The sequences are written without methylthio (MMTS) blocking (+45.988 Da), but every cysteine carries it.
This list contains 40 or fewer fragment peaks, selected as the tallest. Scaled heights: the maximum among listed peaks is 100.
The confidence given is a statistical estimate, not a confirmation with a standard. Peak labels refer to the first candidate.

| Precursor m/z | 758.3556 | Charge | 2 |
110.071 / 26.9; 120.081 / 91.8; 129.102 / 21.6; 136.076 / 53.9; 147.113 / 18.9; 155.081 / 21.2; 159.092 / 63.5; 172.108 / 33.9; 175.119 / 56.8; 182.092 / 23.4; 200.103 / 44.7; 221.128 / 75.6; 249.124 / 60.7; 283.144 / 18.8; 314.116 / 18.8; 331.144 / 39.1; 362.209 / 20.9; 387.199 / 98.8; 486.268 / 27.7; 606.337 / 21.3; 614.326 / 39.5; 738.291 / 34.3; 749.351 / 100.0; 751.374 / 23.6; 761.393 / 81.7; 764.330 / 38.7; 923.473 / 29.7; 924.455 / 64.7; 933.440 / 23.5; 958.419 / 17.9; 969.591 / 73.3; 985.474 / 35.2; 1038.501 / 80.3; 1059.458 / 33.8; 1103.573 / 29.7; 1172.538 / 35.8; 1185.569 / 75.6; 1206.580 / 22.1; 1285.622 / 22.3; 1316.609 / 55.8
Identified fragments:
y1 +R	175.12
y3 +PD	387.20
y4 +V	486.27
y5 +Q	614.33
y6 +F	761.39
y7 +Y	924.46
y8 +N	1038.50
y9 +F	1185.57
y10 +M	1316.61
b2 +QA	200.10
b3 +M	331.14
b2-H2O	182.09
b3-NH3	314.12
b6-NH3	738.29
a2	172.11
p-H2O++	749.35
imm. F	120.08
imm. Y	136.08
Likeliest peptide: QAMFNYFQVPDR (prob. 0.99)
Elemental formula: C69H98N18O19S | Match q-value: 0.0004 | Precursor neutral mass: 1514.697 Da | Residues the ladder does not order: Q1-A2, P10-D11

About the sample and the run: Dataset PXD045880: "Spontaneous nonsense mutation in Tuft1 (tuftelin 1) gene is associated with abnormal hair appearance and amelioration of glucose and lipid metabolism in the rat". Sample organism: Rattus norvegicus. Experimental condition: strain: BXH6 recombinant inbred; material: liver; genotype: Tuft1 nonsense mutant. For digestion, trypsin was used. Spectra were recorded on Orbitrap Exploris 480 using HCD fragmentation.